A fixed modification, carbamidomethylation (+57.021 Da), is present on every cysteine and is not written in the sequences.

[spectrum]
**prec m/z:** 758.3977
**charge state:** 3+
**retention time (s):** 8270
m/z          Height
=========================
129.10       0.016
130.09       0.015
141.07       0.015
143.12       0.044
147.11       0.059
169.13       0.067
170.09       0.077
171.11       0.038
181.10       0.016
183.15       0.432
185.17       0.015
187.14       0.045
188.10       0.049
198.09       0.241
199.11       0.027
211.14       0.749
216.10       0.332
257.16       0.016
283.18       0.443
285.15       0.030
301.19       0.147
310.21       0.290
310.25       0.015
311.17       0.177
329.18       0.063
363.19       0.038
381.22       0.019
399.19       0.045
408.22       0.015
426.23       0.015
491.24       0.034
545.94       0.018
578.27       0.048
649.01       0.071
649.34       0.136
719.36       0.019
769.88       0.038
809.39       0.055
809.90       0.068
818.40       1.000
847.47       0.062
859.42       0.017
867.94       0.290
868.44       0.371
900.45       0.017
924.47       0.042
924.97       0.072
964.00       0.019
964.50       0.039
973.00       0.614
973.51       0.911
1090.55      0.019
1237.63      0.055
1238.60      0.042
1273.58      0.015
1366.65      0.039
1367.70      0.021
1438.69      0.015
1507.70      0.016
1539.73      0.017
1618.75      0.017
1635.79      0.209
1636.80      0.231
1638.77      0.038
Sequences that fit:
1) GGTIPIVPTAEFQDRISGASEK [very strong, 99%]
Mods: none
Elemental formula: C99H161N27O34
Mass error: +0.6 ppm
Intensity explained: 86%
Backbone bonds with an ion: 15 of 21
From protein: Glutamate dehydrogenase 1, mitochondrial (GLUD1, P00367)
Observed mass: 2272.171 Da
Interpreted peaks:
mz,ion
147.11,y_1
363.19,y_3
491.24,y_5
578.27,y_6
847.47,y_8
1090.55,y_10
1237.63,y_11
1366.65,y_12
719.36,y_13(2+)
769.88,y_14(2+)
1635.79,y_15
818.40,y_15(2+)
867.94,y_16(2+)
924.47,y_17(2+)
973.00,y_18(2+)
216.10,b_3
329.18,b_4
426.23,b_5
129.10,y_1-18
130.09,y_1-17
1618.75,y_15-17
809.39,y_15-18(2+)
809.90,y_15-17(2+)
859.42,y_16-17(2+)
964.00,y_18-18(2+)
964.50,y_18-17(2+)
198.09,b_3-18
311.17,b_4-18
408.22,b_5-18
188.10,a_3
301.19,a_4
171.11,int PT-28
181.10,int PT-18
183.15,int IP-28
199.11,int PT
211.14,int IP
310.21,int PIV
399.19,int PTAE
868.44,y_16(2+) iso1
924.97,y_17(2+) iso1
973.51,y_18(2+) iso1
1636.80,y_15 iso1

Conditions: Material from Homo sapiens was analysed. Sample conditions: method: Q Exactive, LC-MS/MS. Fragmentation technique: HCD.